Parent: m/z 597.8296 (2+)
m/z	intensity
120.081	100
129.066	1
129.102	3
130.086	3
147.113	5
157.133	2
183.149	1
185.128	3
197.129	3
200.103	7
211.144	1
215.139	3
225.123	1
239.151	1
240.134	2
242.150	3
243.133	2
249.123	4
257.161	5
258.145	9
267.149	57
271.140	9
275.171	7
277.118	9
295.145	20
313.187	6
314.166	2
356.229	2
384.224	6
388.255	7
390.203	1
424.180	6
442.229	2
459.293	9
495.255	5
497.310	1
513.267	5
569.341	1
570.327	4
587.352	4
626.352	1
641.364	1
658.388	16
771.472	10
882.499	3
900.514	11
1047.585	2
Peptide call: FFEIAQALQK
Certainty: near certain, 99%
Formula: C57H87N13O15 | Calculated mass: 1193.6445 Da | Error: +0.2 ppm | Bonds covered: 9 of 9 | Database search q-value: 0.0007 | Source protein: SFRICE_010535 (SFRICE_010535, A0A2H1WKK6) | Species: Spodoptera frugiperda | Neutral mass: 1193.645 Da | Order taken from the database: none
Fragment assignments: 120.081: immonium F | 129.102: y1-H2O | 130.086: y1-NH3 | 147.113: y1 | 157.133: int IA-CO | 185.128: int IA | 200.103: int AQ | 215.139: int EI-CO | 225.123: int EI-H2O | 242.150: int LQ | 243.133: int EI | 249.123: int FE-CO | 257.161: y2-H2O | 258.145: y2-NH3 | 267.149: a2 | 271.140: int AQA | 275.171: y2 | 277.118: int FE | 295.145: b2 | 313.187: int IAQ | 384.224: int IAQA | 388.255: y3 | 390.203: int FEI | 442.229: int EIAQ | 459.293: y4 | 570.327: y5-NH3 | 587.352: y5 | 641.364: y6-NH3 | 658.388: y6 | 771.472: y7 | 882.499: y8-H2O | 900.514: y8 | 1047.585: y9

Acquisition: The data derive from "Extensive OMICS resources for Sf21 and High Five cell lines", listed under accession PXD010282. The study covers Spodoptera frugiperda and Trichoplusia ni. Sample details: strain: Sf21; material: cells; extract: tryptic peptides, high pH reversed-phase prefractionated; method: MaxQuant Andromeda peak list, HCD FTMS. The digest was prepared with trypsin. Peaks come from MaxQuant's processed lists, in which most multiply charged fragments are given as 1+.